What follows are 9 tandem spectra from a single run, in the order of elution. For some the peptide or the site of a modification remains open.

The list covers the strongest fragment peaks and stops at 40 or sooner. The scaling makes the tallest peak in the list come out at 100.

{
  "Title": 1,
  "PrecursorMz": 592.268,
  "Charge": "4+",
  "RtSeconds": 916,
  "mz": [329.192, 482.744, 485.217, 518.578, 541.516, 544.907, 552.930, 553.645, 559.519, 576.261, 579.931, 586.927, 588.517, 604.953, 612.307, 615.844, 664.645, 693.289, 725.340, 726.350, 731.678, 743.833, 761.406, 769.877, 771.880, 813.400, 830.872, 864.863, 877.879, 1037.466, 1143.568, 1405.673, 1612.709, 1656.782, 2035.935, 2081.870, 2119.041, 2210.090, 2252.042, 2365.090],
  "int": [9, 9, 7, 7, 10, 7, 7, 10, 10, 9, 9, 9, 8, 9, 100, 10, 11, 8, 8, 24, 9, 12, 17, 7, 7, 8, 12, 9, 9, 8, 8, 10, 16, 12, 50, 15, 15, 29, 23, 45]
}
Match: S(ph)QNFRKSTTQASSHNPGEPGR - 0.25 or SQNFRKS(ph)TTQASSHNPGEPGR - 0.20 or SQNFRKSTT(ph)QASSHNPGEPGR - 0.15 or SQNFRKST(ph)TQASSHNPGEPGR - 0.10
Measured neutral mass: 2365.043 Da
Interpreted peaks for the first candidate: y3 (329.192) | y6 (612.307) | y7 (726.350) | b15++ (877.879) | y10 (1037.466) | b13-H3PO4 (1405.673) | b15-H3PO4 (1656.782)

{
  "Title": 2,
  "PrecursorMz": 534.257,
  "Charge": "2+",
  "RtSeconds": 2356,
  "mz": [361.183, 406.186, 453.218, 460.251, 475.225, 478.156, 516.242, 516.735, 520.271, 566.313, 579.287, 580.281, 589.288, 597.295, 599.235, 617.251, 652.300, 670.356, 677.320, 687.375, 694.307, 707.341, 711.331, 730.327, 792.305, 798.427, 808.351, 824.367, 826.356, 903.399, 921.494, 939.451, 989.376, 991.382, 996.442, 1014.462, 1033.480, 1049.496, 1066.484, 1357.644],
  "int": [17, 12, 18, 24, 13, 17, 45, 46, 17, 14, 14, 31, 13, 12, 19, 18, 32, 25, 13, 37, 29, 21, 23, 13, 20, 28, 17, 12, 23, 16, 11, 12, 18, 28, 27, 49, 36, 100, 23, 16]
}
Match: QLDNIVGER and an aluminium ion in place of three protons (+23.958 Da), position not fixed by the fragments - 0.90
From protein: Keratin, type II cytoskeletal 6B (KRT6B, P04259); Measured neutral mass: 1066.499 Da
Interpreted peaks: y3 (361.183) | y4 (460.251) | b4-NH3 (478.156) | y6-NH3 (670.356) | y6 (687.375) | b6 (707.341) | y7-H2O (808.351) | y7 (826.356) | y8 (939.451)

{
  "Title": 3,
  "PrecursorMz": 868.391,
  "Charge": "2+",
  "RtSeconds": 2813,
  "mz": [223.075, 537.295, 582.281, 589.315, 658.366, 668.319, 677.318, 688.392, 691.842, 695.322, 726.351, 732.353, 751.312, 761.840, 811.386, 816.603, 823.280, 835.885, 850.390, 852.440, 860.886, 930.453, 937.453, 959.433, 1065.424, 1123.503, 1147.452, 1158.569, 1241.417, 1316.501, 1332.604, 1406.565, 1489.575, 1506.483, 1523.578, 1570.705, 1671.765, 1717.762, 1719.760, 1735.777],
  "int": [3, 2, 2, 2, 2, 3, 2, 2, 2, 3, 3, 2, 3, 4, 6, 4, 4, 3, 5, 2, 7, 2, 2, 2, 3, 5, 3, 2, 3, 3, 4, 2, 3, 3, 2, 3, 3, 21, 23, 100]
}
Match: DVDAAYM(ox)NKVELEAK and an aluminium ion in place of three protons (+23.958 Da), position not fixed by the fragments - 0.30
Measured neutral mass: 1734.767 Da
Interpreted peaks: y5 (589.315) | y6 (688.392) | y12++ (691.842) | b13-NH3++ (751.312) | b10 (1147.452) | precursor (1735.777)

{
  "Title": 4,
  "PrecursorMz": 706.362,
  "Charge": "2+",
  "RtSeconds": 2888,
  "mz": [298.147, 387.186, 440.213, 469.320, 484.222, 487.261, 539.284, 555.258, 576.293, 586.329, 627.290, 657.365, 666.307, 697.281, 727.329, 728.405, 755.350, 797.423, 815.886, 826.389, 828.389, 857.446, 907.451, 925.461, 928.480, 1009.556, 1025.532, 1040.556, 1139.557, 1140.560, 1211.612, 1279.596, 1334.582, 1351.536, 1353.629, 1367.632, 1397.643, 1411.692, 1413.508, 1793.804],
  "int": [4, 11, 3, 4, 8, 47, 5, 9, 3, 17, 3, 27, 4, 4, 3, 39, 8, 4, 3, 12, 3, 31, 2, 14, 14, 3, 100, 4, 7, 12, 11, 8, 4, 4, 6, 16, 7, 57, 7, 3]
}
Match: SLADPAEAAVPAGSR - 0.99
Monoisotopic mass: 1410.7103 Da; From protein: V-set and immunoglobulin domain-containing protein 10-like (VSIG10L, Q86VR7); Measured neutral mass: 1410.709 Da
Interpreted peaks: b4 (387.186) | internal PAEAA (440.213) | y5 (487.261) | internal PAEAAV (539.284) | y6 (586.329) | y7 (657.365) | b7-H2O (666.307) | y8 (728.405) | b8 (755.350) | b9 (826.389) | y9 (857.446) | b10-H2O (907.451) | b10 (925.461) | y10 (928.480) | y11 (1025.532) | y12 (1140.560)

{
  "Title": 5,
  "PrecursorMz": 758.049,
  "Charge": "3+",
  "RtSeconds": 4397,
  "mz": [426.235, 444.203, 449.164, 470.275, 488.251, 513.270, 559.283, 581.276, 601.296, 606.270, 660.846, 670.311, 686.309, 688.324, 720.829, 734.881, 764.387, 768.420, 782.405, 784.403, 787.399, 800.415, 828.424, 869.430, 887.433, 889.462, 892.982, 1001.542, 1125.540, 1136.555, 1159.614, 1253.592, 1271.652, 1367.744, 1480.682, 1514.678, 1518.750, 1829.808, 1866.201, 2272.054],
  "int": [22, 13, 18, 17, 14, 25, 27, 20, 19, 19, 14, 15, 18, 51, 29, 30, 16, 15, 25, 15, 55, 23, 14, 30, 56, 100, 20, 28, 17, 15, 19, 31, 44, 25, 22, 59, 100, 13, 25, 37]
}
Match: PTQVSSSLSPEGTLTVEAPM(ox)PK - 0.75 or PTQVSSSLSPEGTLTVEAP(ox)MPK - 0.05 or PTQVSSSLSPEGTLTVEAPMP(ox)K - 0.05
From protein: Heat shock protein beta-1 (HSPB1, P04792); Measured neutral mass: 2271.125 Da
Interpreted peaks for the first candidate: b4 (426.235) | y4 (488.251) | b5 (513.270) | y5 (559.283) | b7-NH3 (670.311) | y6 (688.324) | b8-H2O (782.405) | y15-H2O++ (784.403) | y7 (787.399) | b8 (800.415) | y16-NH3++ (828.424) | b9-H2O (869.430) | b9 (887.433) | y9 (1001.542) | y11 (1159.614) | b13-H2O (1253.592)

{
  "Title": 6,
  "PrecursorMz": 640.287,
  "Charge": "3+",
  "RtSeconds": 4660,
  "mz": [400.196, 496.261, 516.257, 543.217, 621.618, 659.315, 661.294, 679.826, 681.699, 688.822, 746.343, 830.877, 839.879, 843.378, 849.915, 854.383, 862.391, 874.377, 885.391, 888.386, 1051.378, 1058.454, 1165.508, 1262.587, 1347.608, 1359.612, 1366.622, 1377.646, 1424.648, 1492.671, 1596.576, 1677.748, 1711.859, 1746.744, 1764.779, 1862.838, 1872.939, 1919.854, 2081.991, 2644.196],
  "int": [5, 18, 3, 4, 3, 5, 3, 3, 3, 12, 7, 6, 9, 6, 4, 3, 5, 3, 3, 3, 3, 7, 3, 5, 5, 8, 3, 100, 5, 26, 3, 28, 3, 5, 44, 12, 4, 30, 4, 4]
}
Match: GPSWDPFRDW(ox)YPHSR - 0.40
Measured neutral mass: 1917.839 Da
Interpreted peaks: y4 (496.261) | internal DPFR (516.257) | b5 (543.217) | y5 (659.315) | y10-H2O++ (679.826) | y10++ (688.822) | y11++ (746.343) | y12-NH3++ (830.877) | y6-H2O (843.378) | y13-NH3++ (874.377) | b9 (1058.454) | y9-NH3 (1262.587) | y10-NH3 (1359.612) | y12 (1677.748) | y13-H2O (1746.744) | y13 (1764.779)

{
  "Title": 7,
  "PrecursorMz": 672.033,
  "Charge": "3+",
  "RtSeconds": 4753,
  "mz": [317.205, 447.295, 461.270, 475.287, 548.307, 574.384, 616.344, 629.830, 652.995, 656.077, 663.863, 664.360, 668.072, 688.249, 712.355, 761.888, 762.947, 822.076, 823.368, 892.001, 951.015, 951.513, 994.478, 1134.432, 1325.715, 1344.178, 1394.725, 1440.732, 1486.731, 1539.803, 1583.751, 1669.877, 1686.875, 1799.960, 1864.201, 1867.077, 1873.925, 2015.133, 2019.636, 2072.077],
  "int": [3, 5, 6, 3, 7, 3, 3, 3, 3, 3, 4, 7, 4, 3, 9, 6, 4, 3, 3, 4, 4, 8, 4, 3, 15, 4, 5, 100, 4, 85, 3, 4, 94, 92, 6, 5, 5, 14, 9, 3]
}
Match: LTLFVN(deam)GQPRPLESSQVK - 0.90
Monoisotopic mass: 2013.0895 Da; From protein: Protein TFG (TFG, Q92734); Measured neutral mass: 2013.077 Da
Interpreted peaks: a4 (447.295) | y4 (461.270) | b4 (475.287) | y5 (548.307) | y13-NH3++ (712.355) | y14-NH3++ (761.888) | y17++ (951.015) | y17++ iso1 (951.513) | y12 (1325.715) | y13 (1440.732) | y14 (1539.803) | y15 (1686.875) | y16 (1799.960)

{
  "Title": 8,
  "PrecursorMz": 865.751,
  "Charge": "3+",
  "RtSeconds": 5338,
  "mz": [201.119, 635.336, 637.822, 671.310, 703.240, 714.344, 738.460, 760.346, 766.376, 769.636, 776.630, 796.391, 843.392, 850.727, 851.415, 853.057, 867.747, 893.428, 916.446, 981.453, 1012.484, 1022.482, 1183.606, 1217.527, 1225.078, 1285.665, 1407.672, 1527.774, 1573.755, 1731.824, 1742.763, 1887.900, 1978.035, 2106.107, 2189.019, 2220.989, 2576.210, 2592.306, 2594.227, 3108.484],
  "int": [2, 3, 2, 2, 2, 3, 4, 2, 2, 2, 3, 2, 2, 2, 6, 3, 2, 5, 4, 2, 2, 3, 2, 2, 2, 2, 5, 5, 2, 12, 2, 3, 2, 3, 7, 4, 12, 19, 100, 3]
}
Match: KFVHLLDQSDQDFQEELDLM(ox)K isolated at M+1 - 0.80 or KFVHLLDQSDQDFQ(deam)EELDLM(ox)K - 0.05
From protein: Ras GTPase-activating-like protein IQGAP1 (IQGAP1, P46940); Measured neutral mass: 2594.231 Da (M+1 peak)
Interpreted peaks for the first candidate: y5 (635.336) | b6 (738.460) | b14++ (851.415) | y7 (893.428) | b10 (1183.606) | y20-NH3++ (1225.078) | b13 (1573.755) | precursor (2594.227)

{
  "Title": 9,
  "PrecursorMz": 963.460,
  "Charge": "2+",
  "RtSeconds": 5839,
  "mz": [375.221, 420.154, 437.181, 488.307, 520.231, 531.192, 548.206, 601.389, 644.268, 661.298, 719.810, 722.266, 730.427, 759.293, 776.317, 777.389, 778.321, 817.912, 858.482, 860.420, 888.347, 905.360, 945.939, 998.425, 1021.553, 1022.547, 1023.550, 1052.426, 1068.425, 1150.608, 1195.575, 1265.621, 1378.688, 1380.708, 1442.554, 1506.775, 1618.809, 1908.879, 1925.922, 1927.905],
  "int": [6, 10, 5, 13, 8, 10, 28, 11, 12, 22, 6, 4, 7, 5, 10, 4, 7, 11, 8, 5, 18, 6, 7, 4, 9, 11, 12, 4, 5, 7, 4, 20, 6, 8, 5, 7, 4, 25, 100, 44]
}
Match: M(diox)QQQLDEYQELLDIK - 0.85
Monoisotopic mass: 1924.9088 Da; From protein: Prelamin-A/C (LMNA, P02545); Measured neutral mass: 1924.905 Da
Interpreted peaks: y3 (375.221) | b3 (420.154) | y4 (488.307) | b4-NH3 (531.192) | b4 (548.206) | y5 (601.389) | b5-NH3 (644.268) | b5 (661.298) | y6 (730.427) | b6-NH3 (759.293) | b6 (776.317) | y13++ (817.912) | y7 (858.482) | b7-NH3 (888.347) | b7 (905.360) | y8 (1021.553) | b8 (1068.425) | y9 (1150.608) | y10 (1265.621) | y11 (1378.688) | y12 (1506.775)

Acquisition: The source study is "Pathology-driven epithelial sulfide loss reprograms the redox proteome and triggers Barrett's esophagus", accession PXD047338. Sample source (organism): Homo sapiens. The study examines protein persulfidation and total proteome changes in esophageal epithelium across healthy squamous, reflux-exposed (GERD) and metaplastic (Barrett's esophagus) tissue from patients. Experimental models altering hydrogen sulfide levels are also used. Sample details: material: esophageal biopsy. The digesting enzyme was trypsin. Spectrometer: timsTOF Pro 2.